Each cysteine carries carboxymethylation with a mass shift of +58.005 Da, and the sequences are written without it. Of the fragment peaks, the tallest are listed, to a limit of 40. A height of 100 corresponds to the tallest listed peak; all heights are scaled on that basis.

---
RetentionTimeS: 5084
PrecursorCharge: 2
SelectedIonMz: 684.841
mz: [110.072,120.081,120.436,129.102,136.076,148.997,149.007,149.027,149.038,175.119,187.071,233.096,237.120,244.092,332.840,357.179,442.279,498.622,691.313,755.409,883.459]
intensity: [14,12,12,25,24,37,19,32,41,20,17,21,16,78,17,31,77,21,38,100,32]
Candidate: (+27.99)-SAGLEQPTDPVAR [0.80]; or S(+27.99)AGLEQPTDPVAR [0.10]
Protein match: Transforming acidic coiled-coil-containing protein 1 (TACC1, O75410)
Organism: Homo sapiens
Neutral mass: 1367.667 Da
Annotated peaks (top candidate): 175.119 -> y1; 187.071 -> b2; 244.092 -> b3; 357.179 -> b4; 442.279 -> y4; 755.409 -> y7; 883.459 -> y8

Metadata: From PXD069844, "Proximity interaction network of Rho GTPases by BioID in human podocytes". The origin of the sample is Homo sapiens. The sample: material: immortalized podocytes, streptavidin pulldown. Digest: trypsin. Analysis was carried out on Orbitrap Fusion.